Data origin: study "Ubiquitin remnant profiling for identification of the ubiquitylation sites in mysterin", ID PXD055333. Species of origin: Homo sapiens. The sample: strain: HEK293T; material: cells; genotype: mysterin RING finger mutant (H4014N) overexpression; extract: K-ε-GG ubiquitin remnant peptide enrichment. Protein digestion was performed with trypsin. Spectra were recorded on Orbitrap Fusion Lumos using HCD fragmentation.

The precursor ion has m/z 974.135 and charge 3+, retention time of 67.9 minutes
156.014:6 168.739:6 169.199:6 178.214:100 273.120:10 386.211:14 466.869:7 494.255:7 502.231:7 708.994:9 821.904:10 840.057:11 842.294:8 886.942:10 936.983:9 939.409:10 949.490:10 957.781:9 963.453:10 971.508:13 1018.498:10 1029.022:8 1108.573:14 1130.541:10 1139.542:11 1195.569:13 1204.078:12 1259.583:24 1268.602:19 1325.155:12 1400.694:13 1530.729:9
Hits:
- GTNIQENEYVK[GG]MGAYHTIELEPNR [probable, 90%]
Modified residues: a diglycine remnant of ubiquitin on K11
Calculated mass: 2919.3821 Da
Explained intensity: 33%
Neutral mass: 2919.383 Da
Residues whose order the peaks leave open: G1-N3, N7-V10, M12-Y15, T17-R24
Peak assignments: 273.120 is b3 | 386.211 is b4 | 886.942 is y14++ | 971.508 is y8 | 1108.573 is y9 | 1130.541 is y18-H2O++ | 1139.542 is y18++ | 1195.569 is y19-NH3++ | 1204.078 is y19++ | 1259.583 is b21-NH3++ | 1530.729 is y13